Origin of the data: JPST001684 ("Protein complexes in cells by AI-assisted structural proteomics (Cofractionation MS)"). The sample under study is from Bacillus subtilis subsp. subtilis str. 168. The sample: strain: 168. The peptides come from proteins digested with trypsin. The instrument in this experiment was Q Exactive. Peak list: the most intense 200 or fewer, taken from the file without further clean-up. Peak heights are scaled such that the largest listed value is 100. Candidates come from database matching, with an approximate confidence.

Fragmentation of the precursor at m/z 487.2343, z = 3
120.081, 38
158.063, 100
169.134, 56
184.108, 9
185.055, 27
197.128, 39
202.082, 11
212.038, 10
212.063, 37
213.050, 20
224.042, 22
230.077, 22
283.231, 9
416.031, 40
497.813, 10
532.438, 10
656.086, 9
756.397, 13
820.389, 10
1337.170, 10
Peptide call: DNDPVVFLEHM[+15.9949]K
Confidence in the match: weak, 60%
Peak annotations: 820.389 = y6, 230.077 = b2, 212.063 = b2-H2O, 213.050 = b2-NH3, 202.082 = a2, 120.081 = imm(F)